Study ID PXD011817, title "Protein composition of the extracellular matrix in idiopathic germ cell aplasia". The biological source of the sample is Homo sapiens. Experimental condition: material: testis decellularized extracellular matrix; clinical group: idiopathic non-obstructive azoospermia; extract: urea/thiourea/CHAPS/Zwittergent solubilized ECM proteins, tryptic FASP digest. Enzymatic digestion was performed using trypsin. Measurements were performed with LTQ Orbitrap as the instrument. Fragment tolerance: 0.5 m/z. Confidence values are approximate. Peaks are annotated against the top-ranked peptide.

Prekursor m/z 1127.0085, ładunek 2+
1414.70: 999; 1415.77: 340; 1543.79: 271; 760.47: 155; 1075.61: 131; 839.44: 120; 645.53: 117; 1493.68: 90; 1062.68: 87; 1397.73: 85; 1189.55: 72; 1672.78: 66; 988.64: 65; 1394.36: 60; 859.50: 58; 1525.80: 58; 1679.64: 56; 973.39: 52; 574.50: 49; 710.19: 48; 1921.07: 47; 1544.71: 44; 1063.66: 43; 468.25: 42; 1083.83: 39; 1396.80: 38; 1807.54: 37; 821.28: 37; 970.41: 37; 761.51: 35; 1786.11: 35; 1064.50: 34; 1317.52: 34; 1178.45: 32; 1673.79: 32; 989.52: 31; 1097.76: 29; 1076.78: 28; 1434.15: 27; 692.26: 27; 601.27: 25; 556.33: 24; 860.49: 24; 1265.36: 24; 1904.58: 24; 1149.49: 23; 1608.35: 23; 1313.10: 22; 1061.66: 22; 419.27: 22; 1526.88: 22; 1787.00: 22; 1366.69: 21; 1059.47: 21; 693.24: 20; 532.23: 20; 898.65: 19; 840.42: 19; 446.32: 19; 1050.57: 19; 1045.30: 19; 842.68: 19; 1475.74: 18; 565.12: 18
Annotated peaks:
* 446.32 = y4
* 468.25 = b3
* 556.33 = y5-H2O
* 574.50 = y5
* 645.53 = y6
* 692.26 = b5-H2O
* 710.19 = b5
* 760.47 = y7
* 761.51 = y7 isotope
* 821.28 = b6-H2O
* 839.44 = b6
* 840.42 = b6 isotope
* 859.50 = y8
* 860.49 = y8 isotope
* 988.64 = y9
* 989.52 = y9 isotope
* 1075.61 = y10
* 1076.78 = y10 isotope
* 1178.45 = b9
* 1189.55 = y11
* 1265.36 = b10
* 1317.52 = y12
* 1366.69 = a11
* 1396.80 = y13-H2O
* 1397.73 = y13-NH3
* 1414.70 = y13
* 1415.77 = y13 isotope
* 1475.74 = b12-H2O
* 1493.68 = b12
* 1525.80 = y14-H2O
* 1543.79 = y14
* 1544.71 = y14 isotope
* 1672.78 = y15
* 1673.79 = y15 isotope
* 1679.64 = b14
* 1786.11 = y16
* 1787.00 = y16 isotope
* 1921.07 = b16
Likeliest peptide: C[+57.0215]FC[+57.0215]LEEPQNSEVDAQLTGR
Estimated confidence: 99%
Modifications: carbamidomethylation on C1 and carbamidomethylation on C3 | Chemical formula: C92H145N27O35S2 | Calculated monoisotopic mass: 2251.9838 Da | Explained intensity: 81% | Cleavages seen: 14 of 18 | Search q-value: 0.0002 | Protein's organism: Homo sapiens